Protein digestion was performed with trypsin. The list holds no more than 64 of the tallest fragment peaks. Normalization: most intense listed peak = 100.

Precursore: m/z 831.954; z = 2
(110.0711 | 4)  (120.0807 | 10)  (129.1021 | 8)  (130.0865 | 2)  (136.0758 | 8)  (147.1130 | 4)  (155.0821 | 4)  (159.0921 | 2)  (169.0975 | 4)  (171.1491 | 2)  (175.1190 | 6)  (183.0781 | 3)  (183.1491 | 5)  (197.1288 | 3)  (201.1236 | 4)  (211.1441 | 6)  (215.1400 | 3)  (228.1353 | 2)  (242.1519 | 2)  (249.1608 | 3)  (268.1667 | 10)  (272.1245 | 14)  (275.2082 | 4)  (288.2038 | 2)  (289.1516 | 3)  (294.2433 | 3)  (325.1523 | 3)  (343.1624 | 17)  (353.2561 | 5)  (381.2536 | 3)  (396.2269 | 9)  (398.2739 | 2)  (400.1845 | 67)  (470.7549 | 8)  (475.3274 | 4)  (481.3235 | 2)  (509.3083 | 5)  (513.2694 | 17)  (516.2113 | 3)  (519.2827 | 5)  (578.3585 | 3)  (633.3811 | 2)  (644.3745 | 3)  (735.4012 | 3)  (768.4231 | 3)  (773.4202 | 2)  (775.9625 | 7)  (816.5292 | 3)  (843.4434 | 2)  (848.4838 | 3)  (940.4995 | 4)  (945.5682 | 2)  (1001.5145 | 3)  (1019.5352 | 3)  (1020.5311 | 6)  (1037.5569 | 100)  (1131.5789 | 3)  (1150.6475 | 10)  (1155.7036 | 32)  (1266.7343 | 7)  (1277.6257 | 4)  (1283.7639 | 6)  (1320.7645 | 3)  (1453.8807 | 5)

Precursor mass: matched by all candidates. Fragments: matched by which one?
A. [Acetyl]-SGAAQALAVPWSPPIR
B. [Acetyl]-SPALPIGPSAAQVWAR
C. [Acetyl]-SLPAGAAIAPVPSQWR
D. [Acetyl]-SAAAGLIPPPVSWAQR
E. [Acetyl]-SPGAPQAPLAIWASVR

[Acetyl]-SAAAGLIPPPVSWAQR, labeled D.

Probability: 99%
Peak assignments:
159.0921  imm. W
175.1190  y(1)
183.0781  b(2)-H2O
183.1491  int IP-CO
197.1288  int PV
211.1441  int IP
242.1519  int AGL
272.1245  b(3)
325.1523  b(4)-H2O
343.1624  b(4)
381.2536  int GLIP
400.1845  b(5)
470.7549  y(8)(2+)
513.2694  b(6)
519.2827  y(9)(2+)
843.4434  y(7)
940.4995  y(8)
1019.5352  y(9)-H2O
1020.5311  y(9)-NH3
1037.5569  y(9)
1150.6475  y(10)